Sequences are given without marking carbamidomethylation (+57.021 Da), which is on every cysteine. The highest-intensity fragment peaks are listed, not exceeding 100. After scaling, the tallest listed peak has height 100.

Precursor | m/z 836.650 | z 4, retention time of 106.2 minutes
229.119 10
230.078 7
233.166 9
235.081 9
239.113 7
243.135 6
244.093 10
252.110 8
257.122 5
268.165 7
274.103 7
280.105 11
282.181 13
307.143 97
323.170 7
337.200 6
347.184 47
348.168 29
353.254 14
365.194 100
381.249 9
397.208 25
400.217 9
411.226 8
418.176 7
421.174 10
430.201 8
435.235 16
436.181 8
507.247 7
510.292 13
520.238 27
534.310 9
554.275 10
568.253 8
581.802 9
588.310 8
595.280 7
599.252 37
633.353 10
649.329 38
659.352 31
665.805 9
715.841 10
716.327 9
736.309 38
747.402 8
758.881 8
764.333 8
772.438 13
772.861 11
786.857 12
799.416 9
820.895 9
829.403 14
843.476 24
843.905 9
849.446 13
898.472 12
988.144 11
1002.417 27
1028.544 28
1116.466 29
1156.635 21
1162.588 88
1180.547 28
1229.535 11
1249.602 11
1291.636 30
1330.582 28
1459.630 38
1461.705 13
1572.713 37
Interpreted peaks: {"307.143": "y2 +CK", "436.181": "y3 +E", "599.252": "y4 +Y", "736.309": "y5 +H", "1002.417": "y7 +HE", "1116.466": "y8 +N", "1229.535": "y9 +L", "1330.582": "y10 +T", "665.805": "y10 2+", "1459.630": "y11 +E", "1572.713": "y12 +I", "786.857": "y12 2+", "365.194": "b3 +LNH", "799.416": "b7", "400.217": "b7 2+", "898.472": "b8 +V", "715.841": "b13 2+", "772.861": "b14 2+ +N", "829.403": "b15 2+ +I", "418.176": "y3-H2O", "347.184": "b3-H2O", "348.168": "b3-NH3", "323.170": "b6-NH3 2+", "649.329": "b12-H2O 2+", "764.333": "b14-NH3 2+", "820.895": "b15-NH3 2+", "1162.588": "b21-NH3 2+", "337.200": "a3", "230.078": "int(DN)", "239.113": "int(TH)", "243.135": "int(IE)", "244.093": "int(DQ)", "252.110": "int(NH)", "435.235": "int(HPVT)"}
Putative peptide: LNHPVTHVDQSSDNIIIETLNHEHYECK picked at isotope +1, 90%
Backbone bonds with an ion: 16 of 27; Protein: Amine oxidase [flavin-containing] A (MAOA, P21397); Position in protein: 240-267; Observed mass: 3342.571 Da (M+1 peak)

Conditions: Sample species: Homo sapiens. Digestion was done with trypsin. Fragmentation method: HCD.